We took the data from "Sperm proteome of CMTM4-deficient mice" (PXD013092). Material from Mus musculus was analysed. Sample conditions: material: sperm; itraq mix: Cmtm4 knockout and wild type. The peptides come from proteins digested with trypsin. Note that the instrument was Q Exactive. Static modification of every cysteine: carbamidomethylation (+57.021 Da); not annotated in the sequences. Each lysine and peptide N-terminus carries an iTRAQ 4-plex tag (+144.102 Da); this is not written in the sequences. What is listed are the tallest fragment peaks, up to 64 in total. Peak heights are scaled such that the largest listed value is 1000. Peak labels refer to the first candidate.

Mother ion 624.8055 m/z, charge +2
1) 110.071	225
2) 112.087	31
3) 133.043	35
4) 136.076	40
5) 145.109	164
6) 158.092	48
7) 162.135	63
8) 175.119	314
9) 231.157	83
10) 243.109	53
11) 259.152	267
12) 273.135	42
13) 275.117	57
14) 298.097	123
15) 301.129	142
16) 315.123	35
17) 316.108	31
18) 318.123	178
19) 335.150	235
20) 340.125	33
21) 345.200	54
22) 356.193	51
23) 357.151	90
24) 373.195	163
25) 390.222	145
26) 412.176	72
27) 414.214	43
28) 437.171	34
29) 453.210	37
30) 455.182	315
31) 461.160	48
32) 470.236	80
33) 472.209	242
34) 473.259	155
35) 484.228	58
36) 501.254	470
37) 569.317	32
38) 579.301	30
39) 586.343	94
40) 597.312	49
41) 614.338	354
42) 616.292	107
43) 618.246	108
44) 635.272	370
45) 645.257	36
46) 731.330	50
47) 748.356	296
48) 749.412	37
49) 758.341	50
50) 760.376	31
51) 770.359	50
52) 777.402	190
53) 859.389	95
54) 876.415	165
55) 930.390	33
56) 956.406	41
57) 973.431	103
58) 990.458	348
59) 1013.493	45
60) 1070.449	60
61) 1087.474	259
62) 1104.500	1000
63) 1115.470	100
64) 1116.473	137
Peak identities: immonium H 110.071, immonium R-NH3 112.087, immonium C(cam) 133.043, immonium Y 136.076, cleaved tag 145.109, y1-NH3 158.092, y1 175.119, a1 231.157, int(NQ) 243.109, b1 259.152, int(YH-CO) 273.135, int(HC) 298.097, int(YH) 301.129, y2-NH3 318.123, y2 335.150, a2 345.200, int(NQL) 356.193, b2 373.195, int(LYH) 414.214, y3-NH3 455.182, int(YHC) 461.160, y3 472.209, a3 473.259, b3-NH3 484.228, b3 501.254, a4 586.343, b4-NH3 597.312, b4 614.338, precursor-NH3++ 616.292, y4-NH3 618.246, y4 635.272, y5-NH3 731.330, y5 748.356, a5 749.412, b5-NH3 760.376, b5 777.402, y6-NH3 859.389, y6 876.415, y7-NH3 973.431, y7 990.458
Rank 1: NNQLYHCR
Posterior probability: 99%
Also possible: none close
Modifications: only the fixed ones | Explained intensity: 70% | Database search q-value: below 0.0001 | Species: Mus musculus | Observed mass: 1247.596 Da | Order taken from the database: none